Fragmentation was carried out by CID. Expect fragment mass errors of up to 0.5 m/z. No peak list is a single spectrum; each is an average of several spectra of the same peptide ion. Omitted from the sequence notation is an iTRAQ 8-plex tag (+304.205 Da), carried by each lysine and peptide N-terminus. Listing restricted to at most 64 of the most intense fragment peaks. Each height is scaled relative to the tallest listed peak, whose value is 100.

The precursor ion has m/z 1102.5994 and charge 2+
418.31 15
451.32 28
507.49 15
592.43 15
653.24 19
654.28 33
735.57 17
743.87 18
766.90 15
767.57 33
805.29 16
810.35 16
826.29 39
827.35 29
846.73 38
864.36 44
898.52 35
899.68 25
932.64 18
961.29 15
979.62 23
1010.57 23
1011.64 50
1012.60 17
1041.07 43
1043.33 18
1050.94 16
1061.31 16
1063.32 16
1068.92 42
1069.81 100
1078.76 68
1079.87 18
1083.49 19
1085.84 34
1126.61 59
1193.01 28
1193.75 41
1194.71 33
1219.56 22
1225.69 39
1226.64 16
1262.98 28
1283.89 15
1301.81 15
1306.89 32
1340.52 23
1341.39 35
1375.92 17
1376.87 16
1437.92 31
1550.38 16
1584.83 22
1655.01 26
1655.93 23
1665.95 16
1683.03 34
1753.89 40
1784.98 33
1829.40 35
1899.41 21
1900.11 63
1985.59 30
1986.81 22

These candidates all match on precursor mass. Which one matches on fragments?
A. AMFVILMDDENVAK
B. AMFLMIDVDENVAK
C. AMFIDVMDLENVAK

(B)
Matched b and y ions stand at 12 for A, 20 for B and 12 for C.

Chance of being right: 0.99
Identified fragments:
m/z 451.32: y1
m/z 507.49: b2
m/z 654.28: b3 or y9^2
m/z 735.57: y4
m/z 767.57: b4
m/z 864.36: y5
m/z 898.52: b5
m/z 899.68: b5 isotope
m/z 979.62: y6
m/z 1011.64: b6
m/z 1012.60: b6 isotope
m/z 1078.76: y7
m/z 1079.87: y7 isotope
m/z 1126.61: b7
m/z 1193.75: y8
m/z 1194.71: y8 isotope
m/z 1225.69: b8
m/z 1226.64: b8 isotope
m/z 1306.89: y9
m/z 1437.92: y10
m/z 1655.01: a12
m/z 1665.95: b12-NH3
m/z 1683.03: b12
m/z 1753.89: b13